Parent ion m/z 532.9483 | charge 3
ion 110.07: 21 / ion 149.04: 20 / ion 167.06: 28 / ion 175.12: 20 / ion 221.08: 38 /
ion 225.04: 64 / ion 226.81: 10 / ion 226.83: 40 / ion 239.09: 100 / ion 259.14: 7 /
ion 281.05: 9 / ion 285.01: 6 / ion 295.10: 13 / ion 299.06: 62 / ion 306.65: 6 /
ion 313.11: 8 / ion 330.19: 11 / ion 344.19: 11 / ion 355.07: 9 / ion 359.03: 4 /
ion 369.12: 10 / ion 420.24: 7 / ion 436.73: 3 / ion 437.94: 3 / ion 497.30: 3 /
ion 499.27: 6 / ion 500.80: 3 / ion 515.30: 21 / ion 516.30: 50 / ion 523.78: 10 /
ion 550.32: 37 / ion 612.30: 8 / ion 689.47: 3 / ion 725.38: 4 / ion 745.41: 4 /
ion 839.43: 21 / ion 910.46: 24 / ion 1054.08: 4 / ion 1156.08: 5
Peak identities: 110.07: imm(H), 175.12: y1, 306.65: y4^2, 344.19: b4^2, 436.73: b7^2, 550.32: b3, 612.30: y4, 725.38: y5, 839.43: y7, 910.46: y8
Leading candidate: (+304.21)-STGHAGGIHNWR, 99%
Modified residues: a TMTpro tag on the N-terminus
Molecular formula: C63[13C]7H106N22[15N]2O19
Theoretical neutral mass: 1595.8242 Da
Explained intensity: 22%
Bond coverage: 6 of 11
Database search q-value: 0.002
Observed mass: 1595.823 Da
Stretches of unproven order: S1-G3, H9-W11

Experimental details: The proteins were cleaved with trypsin. Spectra were acquired on Orbitrap Fusion Lumos.